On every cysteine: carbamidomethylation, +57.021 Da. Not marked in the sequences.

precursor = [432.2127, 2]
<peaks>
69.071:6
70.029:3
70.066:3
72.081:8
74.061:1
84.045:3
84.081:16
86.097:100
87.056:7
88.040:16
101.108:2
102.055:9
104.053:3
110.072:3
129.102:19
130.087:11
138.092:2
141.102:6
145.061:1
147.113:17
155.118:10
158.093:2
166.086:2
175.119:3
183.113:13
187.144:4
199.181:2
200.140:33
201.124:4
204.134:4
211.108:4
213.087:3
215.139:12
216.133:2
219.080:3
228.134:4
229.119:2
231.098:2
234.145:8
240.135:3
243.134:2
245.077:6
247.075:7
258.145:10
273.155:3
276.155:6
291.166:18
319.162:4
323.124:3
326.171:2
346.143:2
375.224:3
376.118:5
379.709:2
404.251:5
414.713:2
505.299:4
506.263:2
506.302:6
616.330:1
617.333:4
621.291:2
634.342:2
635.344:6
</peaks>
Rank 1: IEDMVEK
Reliability: 99%
Formula: C36H62N8O14S
Theoretical neutral mass: 862.4106 Da
Precursor error: +0.3 ppm
Matched intensity: 53%
Source protein: Ribonuclease Y (rny, P67277)
Observed mass: 862.411 Da
Residues whose order the peaks leave open: I1-E2
Identified fragments: 72.081 -> imm. V, 84.045 -> imm. E-H2O, 84.081 -> imm. K-NH3, 86.097 -> imm. L/I, 88.040 -> imm. D, 101.108 -> imm. K, 102.055 -> imm. E, 104.053 -> imm. M, 129.102 -> y1-H2O, 130.087 -> y1-NH3, 147.113 -> y1, 215.139 -> a2, 243.134 -> b2, 258.145 -> y2-H2O, 276.155 -> y2, 346.143 -> internal DMV, 375.224 -> y3, 376.118 -> internal EDM, 506.263 -> y4, 621.291 -> y5

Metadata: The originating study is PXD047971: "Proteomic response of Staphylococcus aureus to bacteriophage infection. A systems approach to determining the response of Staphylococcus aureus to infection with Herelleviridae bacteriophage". The sample under study is from Staphylococcus aureus. The proteins had been digested by trypsin. Instrument: Q Exactive HF.